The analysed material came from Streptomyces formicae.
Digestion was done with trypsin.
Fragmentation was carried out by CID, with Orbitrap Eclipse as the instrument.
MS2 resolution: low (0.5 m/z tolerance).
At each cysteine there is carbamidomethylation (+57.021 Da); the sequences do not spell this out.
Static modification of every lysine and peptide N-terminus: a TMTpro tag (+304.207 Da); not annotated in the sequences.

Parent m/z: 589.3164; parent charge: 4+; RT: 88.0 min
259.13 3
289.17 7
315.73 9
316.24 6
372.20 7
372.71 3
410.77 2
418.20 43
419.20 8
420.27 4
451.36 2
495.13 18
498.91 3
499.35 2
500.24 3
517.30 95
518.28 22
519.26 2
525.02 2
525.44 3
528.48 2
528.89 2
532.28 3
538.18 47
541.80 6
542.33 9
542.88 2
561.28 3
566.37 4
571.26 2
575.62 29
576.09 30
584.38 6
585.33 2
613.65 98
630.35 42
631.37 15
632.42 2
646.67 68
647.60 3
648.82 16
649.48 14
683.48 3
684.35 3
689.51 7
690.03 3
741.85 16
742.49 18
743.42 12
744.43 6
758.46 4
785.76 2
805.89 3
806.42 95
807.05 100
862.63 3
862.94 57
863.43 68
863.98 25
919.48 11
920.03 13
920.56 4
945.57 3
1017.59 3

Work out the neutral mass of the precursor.
Result 2353.236 Da; calc: (m/z − 1.00728) × 4.

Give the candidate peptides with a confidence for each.
LIENAHNEAWEILVENR, 99%

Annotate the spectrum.
b8^2+ (613.65) | y4 (517.30) | b11^2+ (806.42) | y16^3+ (646.67) | b12^2+ (863.43) | y3 (418.20) | y5 (630.35) | y4 M+1 (518.28) | b10^2+ (741.85) | b9^2+ (648.82) | y5 M+1 (631.37) | y6 (743.42) | b13^2+ (919.48) | y5^2+ (315.73) | y3 M+1 (419.20) | y6^2+ (372.20) | y2 (289.17) | y6 M+1 (744.43) | y4-NH3 (500.24) | y4^2+ (259.13)

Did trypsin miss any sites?
No missed sites.

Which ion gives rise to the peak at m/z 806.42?
m/z 806.42 represents b11^2+, namely the first 11 residues (LIENAHNEAWE), charge 2+.